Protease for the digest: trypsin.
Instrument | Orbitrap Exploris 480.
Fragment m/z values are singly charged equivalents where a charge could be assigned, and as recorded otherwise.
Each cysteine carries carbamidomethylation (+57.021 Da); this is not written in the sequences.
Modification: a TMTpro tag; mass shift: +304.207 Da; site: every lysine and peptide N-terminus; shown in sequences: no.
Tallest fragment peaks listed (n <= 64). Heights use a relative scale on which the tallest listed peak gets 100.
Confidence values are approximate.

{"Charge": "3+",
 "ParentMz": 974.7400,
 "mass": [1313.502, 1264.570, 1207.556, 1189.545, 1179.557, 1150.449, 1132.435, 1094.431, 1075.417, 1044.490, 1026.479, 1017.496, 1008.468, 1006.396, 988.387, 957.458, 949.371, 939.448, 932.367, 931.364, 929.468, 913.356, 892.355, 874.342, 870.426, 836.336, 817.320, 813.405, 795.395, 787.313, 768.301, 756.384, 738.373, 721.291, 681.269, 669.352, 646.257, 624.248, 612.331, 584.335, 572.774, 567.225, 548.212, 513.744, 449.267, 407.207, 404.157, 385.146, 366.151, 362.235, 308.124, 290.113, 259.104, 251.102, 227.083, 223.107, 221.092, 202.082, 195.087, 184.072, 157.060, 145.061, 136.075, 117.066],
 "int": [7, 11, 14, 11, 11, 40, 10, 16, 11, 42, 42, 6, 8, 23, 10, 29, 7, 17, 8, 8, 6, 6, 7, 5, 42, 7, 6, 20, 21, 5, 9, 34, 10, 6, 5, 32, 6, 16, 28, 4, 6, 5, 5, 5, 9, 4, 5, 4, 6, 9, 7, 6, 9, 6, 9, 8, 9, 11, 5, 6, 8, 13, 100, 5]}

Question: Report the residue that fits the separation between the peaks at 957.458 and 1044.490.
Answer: Difference 87.032, in line with serine (S) (residue mass 87.032).

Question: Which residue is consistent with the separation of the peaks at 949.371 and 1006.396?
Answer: It works out to 57.025, which fits glycine (G) (residue mass 57.021).

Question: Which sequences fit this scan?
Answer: GSYGSGGSSYGSGGGSYGSGGGGGGHGSYGSG
Conf.: confident

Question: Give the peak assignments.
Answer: 721.291 is y(8); 892.355 is y(11); 949.371 is y(12); 1006.396 is y(13); 1150.449 is y(15); 1313.502 is y(16); 362.235 is b(1); 449.267 is b(2); 612.331 is b(3); 669.352 is b(4); 756.384 is b(5); 813.405 is b(6); 870.426 is b(7); 957.458 is b(8); 1044.490 is b(9); 1207.556 is b(10); 1264.570 is b(11); 145.061 is y(2)-H2O; 202.082 is y(3)-H2O; 646.257 is y(7)-H2O; 817.320 is y(10)-H2O; 874.342 is y(11)-H2O; 931.364 is y(12)-H2O; 988.387 is y(13)-H2O; 1075.417 is y(14)-H2O; 1132.435 is y(15)-H2O; 738.373 is b(5)-H2O; 795.395 is b(6)-H2O; 939.448 is b(8)-H2O; 1026.479 is b(9)-H2O; 1189.545 is b(10)-H2O; 584.335 is a(3); 929.468 is a(8); 1179.557 is a(10); 195.087 is int GH; 221.092 is int YG; 223.107 is int SY-CO; 251.102 is int SY; 259.104 is int GSGG; 290.113 is int SYG-H2O; 308.124 is int SYG; 136.075 is immonium Y; 932.367 is y(12)-H2O iso1

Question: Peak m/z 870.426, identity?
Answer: m/z 870.426 is labelled b(7), which refers to the first 7 residues (GSYGSGG), charge 1+.

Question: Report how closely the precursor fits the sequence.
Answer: The error is -2.2 ppm relative to the theoretical m/z of 974.7421.

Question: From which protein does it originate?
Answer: Keratin, type II cytoskeletal 1 (KRT1, P04264, Homo sapiens), residues 550 to 581.

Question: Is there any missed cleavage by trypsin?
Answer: There are none.